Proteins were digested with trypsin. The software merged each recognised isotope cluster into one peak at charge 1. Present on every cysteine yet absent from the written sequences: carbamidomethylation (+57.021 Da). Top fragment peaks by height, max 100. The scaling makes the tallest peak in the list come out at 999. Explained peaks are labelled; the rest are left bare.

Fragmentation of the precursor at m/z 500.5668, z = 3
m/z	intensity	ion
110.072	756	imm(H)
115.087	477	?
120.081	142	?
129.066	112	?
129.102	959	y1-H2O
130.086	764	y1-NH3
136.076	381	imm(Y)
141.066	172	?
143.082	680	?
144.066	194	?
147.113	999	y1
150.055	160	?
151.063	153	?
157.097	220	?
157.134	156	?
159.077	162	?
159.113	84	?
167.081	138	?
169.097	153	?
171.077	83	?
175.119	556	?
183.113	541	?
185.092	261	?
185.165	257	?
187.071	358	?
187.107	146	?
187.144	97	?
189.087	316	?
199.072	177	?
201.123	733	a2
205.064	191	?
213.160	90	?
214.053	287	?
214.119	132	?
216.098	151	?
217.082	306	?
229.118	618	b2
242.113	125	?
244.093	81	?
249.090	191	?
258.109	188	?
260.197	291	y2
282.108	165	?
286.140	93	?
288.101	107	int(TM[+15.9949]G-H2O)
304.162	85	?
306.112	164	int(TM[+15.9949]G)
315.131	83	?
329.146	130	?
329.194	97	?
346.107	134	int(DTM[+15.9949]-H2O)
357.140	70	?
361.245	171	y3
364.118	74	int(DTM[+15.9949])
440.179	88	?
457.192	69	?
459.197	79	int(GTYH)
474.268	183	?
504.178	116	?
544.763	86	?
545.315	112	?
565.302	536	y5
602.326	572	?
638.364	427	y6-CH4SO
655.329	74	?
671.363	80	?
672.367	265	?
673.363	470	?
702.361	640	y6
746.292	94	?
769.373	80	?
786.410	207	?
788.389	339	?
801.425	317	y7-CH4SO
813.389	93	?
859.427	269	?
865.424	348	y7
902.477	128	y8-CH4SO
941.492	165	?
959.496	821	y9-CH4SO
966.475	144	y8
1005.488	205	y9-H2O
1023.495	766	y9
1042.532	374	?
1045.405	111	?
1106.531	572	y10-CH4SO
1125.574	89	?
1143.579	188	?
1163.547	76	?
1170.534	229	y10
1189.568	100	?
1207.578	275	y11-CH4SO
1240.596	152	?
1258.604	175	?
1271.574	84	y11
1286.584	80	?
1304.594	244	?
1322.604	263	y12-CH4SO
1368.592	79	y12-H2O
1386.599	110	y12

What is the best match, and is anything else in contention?
IDTM[+15.9949]GTYHGM[+15.9949]TLK
Estimated probability: 99%
Not ruled out: none in contention

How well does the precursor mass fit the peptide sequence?
The m/z calculates to 500.5671, so the error is -0.7 ppm.

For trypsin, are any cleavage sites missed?
The peptide contains none.

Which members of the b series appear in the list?
b2.